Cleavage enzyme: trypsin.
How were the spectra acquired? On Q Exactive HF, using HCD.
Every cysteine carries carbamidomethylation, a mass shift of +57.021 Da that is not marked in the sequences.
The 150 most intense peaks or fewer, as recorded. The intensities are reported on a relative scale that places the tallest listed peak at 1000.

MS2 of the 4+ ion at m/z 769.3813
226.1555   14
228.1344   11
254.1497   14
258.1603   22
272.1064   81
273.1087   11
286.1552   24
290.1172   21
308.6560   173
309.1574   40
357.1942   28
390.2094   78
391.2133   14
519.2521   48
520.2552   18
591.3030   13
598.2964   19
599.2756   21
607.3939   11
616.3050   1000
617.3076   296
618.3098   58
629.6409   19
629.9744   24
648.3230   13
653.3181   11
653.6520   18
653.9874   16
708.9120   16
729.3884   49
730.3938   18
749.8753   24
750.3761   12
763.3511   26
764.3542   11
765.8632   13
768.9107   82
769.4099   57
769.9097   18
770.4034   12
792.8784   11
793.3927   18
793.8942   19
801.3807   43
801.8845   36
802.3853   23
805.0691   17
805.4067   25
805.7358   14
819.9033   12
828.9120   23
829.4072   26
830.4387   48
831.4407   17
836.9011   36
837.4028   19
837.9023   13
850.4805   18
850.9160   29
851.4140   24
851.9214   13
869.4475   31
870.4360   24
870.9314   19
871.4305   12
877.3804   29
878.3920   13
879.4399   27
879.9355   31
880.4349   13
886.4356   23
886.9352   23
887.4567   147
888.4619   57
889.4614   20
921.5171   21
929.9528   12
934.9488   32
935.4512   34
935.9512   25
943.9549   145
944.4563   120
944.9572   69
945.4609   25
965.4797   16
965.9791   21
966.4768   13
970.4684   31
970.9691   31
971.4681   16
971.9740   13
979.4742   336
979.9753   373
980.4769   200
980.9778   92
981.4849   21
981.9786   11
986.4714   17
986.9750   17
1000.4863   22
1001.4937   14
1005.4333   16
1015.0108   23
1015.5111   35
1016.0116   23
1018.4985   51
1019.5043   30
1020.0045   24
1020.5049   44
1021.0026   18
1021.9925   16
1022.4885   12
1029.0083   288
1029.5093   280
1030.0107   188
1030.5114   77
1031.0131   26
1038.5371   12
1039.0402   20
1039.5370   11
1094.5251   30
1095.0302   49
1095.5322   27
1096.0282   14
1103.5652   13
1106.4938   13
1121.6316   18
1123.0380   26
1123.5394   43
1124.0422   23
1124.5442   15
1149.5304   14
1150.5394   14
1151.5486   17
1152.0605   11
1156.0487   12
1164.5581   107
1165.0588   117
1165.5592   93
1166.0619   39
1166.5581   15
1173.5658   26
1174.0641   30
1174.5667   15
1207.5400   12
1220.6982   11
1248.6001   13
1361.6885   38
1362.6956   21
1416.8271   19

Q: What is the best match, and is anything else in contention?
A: WVAPHGN[Deamidated]GTIDVIHSATEAVMGTIPEGSAR
Confidence: 0.95
Close rivals: none in contention

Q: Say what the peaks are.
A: [(258.1603, "a2"), (272.1064, "internal MGT-H2O"), (273.1087, "internal MGT-H2O 13C"), (286.1552, "b2"), (290.1172, "internal MGT"), (308.6560, "y6^2"), (309.1574, "y6^2 13C"), (357.1942, "b3"), (390.2094, "y4"), (391.2133, "y4 13C"), (519.2521, "y5"), (520.2552, "y5 13C"), (591.3030, "b5"), (598.2964, "y6-H2O"), (599.2756, "y6-NH3"), (616.3050, "y6"), (617.3076, "y6 13C"), (618.3098, "y6 13C2"), (629.6409, "b18^3"), (629.9744, "b18^3 13C"), (648.3230, "b6"), (653.3181, "b19^3"), (653.6520, "b19^3 13C"), (653.9874, "b19^3 13C2"), (729.3884, "y7"), (730.3938, "y7 13C"), (749.8753, "b14^2"), (750.3761, "b14^2 13C"), (763.3511, "b7"), (764.3542, "b7 13C"), (793.3927, "b15^2"), (793.8942, "b15^2 13C"), (819.9033, "b16-H2O^2"), (828.9120, "b16^2"), (829.4072, "b16^2 13C"), (830.4387, "y8"), (831.4407, "y8 13C"), (869.4475, "y9-H2O"), (870.4360, "y9-NH3"), (879.4399, "b17^2"), (879.9355, "b17^2 13C"), (880.4349, "b17^2 13C2"), (887.4567, "y9"), (888.4619, "y9 13C"), (889.4614, "y9 13C2"), (934.9488, "b18-H2O^2"), (935.4512, "b18-H2O^2 13C"), (935.9512, "b18-H2O^2 13C2"), (943.9549, "b18^2"), (944.4563, "b18^2 13C"), (944.9572, "b18^2 13C2"), (945.4609, "b18^2 13C3"), (970.4684, "b19-H2O^2"), (970.9691, "b19-H2O^2 13C"), (971.4681, "b19-H2O^2 13C2"), (971.9740, "b19-H2O^2 13C3"), (979.4742, "b19^2"), (979.9753, "b19^2 13C"), (980.4769, "b19^2 13C2"), (980.9778, "b19^2 13C3"), (1000.4863, "y10-H2O"), (1001.4937, "y10-H2O 13C"), (1018.4985, "y10"), (1019.5043, "y10 13C"), (1029.0083, "b20^2"), (1029.5093, "b20^2 13C"), (1030.0107, "b20^2 13C2"), (1030.5114, "b20^2 13C3"), (1094.5251, "b21^2"), (1095.0302, "b21^2 13C"), (1095.5322, "b21^2 13C2"), (1096.0282, "b21^2 13C3"), (1123.0380, "b22^2"), (1123.5394, "b22^2 13C"), (1124.0422, "b22^2 13C2"), (1124.5442, "b22^2 13C3"), (1149.5304, "b11"), (1150.5394, "b11 13C"), (1151.5486, "b11 13C2"), (1164.5581, "b23-H2O^2"), (1165.0588, "b23-H2O^2 13C"), (1165.5592, "b23-H2O^2 13C2"), (1166.0619, "b23-H2O^2 13C3"), (1173.5658, "b23^2"), (1174.0641, "b23^2 13C"), (1174.5667, "b23^2 13C2"), (1248.6001, "b12"), (1361.6885, "b13"), (1362.6956, "b13 13C")]

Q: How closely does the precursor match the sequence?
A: The m/z should be 769.3805 in theory, so the error is +1.1 ppm.